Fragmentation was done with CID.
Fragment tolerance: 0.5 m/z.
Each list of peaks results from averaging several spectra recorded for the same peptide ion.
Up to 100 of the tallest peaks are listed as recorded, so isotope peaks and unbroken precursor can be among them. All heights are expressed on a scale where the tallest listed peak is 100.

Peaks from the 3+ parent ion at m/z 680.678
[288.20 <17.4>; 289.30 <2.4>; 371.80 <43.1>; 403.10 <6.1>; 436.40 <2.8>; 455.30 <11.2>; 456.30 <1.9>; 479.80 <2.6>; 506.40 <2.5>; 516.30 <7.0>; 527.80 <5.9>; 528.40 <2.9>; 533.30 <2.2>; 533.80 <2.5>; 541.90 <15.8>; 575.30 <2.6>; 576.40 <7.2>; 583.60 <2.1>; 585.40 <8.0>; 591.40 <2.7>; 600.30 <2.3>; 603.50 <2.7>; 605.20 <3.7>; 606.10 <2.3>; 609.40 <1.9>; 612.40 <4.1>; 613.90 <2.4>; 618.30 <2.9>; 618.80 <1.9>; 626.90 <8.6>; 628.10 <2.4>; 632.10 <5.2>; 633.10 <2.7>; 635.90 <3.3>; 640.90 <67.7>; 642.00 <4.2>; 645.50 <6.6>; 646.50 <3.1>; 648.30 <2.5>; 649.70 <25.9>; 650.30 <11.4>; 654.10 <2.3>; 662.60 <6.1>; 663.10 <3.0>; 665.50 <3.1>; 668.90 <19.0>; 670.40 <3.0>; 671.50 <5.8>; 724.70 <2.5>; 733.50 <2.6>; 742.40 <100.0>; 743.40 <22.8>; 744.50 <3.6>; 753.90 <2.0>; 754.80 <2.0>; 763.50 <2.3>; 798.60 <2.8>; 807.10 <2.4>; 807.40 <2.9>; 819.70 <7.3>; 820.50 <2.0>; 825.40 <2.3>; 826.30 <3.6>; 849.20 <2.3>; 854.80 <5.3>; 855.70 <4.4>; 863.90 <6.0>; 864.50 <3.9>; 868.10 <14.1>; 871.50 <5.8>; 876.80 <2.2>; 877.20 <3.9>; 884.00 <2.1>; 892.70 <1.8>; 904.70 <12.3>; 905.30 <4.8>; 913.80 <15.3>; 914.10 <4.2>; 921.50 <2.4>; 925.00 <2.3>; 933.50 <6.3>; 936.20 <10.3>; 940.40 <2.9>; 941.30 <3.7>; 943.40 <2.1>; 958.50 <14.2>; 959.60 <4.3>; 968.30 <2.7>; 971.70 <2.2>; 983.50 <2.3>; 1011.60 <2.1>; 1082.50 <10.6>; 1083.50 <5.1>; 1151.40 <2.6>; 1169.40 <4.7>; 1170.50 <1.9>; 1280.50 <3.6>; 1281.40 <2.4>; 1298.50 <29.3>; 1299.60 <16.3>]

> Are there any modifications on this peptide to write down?
None.

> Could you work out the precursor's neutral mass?
A neutral mass of 2039.012 Da follows from (m/z − 1.00728) × 3.

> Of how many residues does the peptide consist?
The peptide is 17 residues long.

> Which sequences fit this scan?
DVVNFLHWASEPELDIR
Confidence: secure

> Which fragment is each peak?
mz,ion
742.40,y6
640.90,b11-H2O^2
371.80,y6^2
1298.50,b11
649.70,b11^2
743.40,y6 M+1
288.20,y2
1299.60,b11 M+1
541.90,b9^2
913.80,y15^2
958.50,y8
868.10,b15-H2O^2
904.70,y15-H2O^2
1082.50,b9
585.40,b10^2
516.30,y4
933.50,b16^2
863.90,y14^2
871.50,y7
1083.50,b9 M+1
959.60,y8 M+1
575.30,b5
733.50,y12^2
479.80,y8^2
825.40,b7

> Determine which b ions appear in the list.
b5, b7, b9, b10, b11 and b16.

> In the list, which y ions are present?
y2, y4, y6, y7, y8, y12, y14 and y15.

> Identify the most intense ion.
m/z 742.40 is due to y6, that is, the last 6 residues (PELDIR), charge 1+.